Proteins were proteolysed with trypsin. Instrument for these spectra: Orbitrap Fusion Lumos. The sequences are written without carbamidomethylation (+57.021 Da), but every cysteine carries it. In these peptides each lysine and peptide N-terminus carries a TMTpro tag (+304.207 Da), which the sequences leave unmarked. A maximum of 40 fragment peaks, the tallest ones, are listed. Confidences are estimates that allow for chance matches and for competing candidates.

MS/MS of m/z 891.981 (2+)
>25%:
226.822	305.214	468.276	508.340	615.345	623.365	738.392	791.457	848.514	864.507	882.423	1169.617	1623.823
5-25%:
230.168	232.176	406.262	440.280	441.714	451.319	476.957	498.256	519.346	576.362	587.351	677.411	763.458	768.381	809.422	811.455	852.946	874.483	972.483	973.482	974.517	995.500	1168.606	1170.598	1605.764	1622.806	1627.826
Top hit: YFPVYAN[Deamidated]DGK
Conf.: firm
PTMs: deamidation on N7
Molecular formula: C72[13C]14H125N13[15N]4O23
Calculated mass: 1781.9485 Da
Bonds covered: 8 of 9
Residues the ladder does not order: P3-V4
Peak annotations: 451.319 -> y1; 508.340 -> y2; 623.365 -> y3; 738.392 -> y4; 809.422 -> y5; 972.483 -> y6; 1168.606 -> y8; 468.276 -> b1; 615.345 -> b2; 811.455 -> b4; 974.517 -> b5; 440.280 -> a1; 587.351 -> a2; 305.214 -> tag ion; 973.482 -> y6 iso1